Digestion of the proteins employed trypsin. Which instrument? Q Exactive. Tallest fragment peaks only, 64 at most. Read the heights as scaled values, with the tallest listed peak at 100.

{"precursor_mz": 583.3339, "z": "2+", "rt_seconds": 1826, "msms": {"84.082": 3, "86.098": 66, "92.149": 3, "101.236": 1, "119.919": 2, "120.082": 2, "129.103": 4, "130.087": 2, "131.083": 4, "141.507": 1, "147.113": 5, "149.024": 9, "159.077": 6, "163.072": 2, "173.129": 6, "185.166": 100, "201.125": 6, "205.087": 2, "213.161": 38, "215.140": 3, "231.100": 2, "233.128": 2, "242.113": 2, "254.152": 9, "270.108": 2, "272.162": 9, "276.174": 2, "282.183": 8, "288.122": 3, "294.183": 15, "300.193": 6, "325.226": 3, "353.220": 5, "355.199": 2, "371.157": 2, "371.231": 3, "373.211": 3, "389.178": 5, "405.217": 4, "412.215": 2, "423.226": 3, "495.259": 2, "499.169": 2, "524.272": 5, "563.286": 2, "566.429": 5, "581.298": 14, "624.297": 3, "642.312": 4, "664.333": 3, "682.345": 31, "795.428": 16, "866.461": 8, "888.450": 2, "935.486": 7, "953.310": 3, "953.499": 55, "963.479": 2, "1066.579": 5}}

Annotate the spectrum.
imm(K-NH3) at 84.082 | imm(L/I) at 86.098 | imm(F) at 120.082 | y1-H2O at 129.103 | y1-NH3 at 130.087 | int. SA-CO at 131.083 | y1 at 147.113 | int. SA at 159.077 | int. LS-CO at 173.129 | a2 at 185.166 | int. LS at 201.125 | b2 at 213.161 | int. LT at 215.140 | int. TE at 231.100 | int. LSA-H2O at 254.152 | int. GTE-H2O at 270.108 | int. LSA at 272.162 | y2-H2O at 276.174 | b3-H2O at 282.183 | int. GTE at 288.122 | y2 at 294.183 | b3 at 300.193 | b4-H2O at 353.220 | b4 at 371.231 | int. SALT at 373.211 | y3-H2O at 405.217 | y3 at 423.226 | y4 at 524.272 | y5-H2O at 563.286 | y5 at 581.298 | y6-H2O at 664.333 | y6 at 682.345 | y7 at 795.428 | y8 at 866.461 | y9-H2O at 935.486 | y9 at 953.499 | y10 at 1066.579

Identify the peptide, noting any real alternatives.
VLSALTGTEFK (prob. 99%)